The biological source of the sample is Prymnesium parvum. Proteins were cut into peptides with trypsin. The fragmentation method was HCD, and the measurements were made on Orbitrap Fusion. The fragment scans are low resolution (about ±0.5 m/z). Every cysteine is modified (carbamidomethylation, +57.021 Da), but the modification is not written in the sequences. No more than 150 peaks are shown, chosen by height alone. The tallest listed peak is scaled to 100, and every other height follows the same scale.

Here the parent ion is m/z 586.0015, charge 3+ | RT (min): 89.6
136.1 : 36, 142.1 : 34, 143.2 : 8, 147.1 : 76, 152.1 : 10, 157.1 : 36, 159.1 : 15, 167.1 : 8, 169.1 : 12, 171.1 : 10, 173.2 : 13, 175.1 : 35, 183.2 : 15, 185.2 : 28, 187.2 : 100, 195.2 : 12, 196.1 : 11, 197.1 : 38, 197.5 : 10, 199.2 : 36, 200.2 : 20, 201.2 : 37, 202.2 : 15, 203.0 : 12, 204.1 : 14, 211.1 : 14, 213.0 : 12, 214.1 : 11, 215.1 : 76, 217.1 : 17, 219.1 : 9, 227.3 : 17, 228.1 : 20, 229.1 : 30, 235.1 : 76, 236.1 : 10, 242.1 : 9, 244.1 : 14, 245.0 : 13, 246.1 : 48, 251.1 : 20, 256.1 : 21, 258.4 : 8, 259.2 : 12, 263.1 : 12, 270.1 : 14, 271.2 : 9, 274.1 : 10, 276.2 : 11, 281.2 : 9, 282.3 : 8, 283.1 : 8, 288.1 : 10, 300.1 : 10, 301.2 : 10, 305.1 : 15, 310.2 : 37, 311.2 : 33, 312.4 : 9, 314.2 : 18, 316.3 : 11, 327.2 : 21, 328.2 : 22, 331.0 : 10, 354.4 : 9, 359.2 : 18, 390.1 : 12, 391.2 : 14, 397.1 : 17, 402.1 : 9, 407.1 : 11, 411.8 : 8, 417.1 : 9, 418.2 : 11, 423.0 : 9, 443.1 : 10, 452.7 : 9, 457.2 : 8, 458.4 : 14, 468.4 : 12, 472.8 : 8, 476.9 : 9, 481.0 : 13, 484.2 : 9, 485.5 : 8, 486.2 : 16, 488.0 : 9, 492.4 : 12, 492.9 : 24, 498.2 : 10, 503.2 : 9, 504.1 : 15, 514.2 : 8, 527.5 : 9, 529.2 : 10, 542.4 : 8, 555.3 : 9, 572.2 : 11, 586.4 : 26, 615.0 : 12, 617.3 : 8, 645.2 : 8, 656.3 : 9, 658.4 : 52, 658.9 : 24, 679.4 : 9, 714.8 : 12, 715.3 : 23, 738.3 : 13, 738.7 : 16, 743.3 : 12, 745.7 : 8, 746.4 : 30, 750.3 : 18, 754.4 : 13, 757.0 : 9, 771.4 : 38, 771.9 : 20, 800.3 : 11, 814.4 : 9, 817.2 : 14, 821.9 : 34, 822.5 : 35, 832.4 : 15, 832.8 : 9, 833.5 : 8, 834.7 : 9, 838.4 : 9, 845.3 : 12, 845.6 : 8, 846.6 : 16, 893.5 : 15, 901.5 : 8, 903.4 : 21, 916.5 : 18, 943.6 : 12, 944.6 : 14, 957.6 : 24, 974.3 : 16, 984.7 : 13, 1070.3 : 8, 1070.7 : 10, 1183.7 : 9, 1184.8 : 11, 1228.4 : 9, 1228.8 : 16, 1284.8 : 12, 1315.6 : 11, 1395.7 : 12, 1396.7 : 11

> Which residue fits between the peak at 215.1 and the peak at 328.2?
Peak-to-peak difference 113.1; matches leucine or isoleucine (L/I), residue mass 113.1.

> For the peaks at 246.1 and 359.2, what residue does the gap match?
Gap 113.1: leucine or isoleucine (L/I), residue mass 113.1.

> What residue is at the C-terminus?
Lysine, written K.

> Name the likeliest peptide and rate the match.
ITLISPERPAGFDLVK
Reliability: 99%
Not ruled out: n/a

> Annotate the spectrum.
a2 187.2
b2 215.1
y1 147.1
y12^2 658.4
y2 246.1
b2-H2O 197.1
y14^2 771.4
b3-H2O 310.2
y15^2 822.5
b3 328.2
y3 359.2
y11 1228.8
b7 754.4
y13^2 714.8
y11^2 615.0
y12 1315.6
y15-H2O^3 542.4

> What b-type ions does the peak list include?
b2, b3 and b7.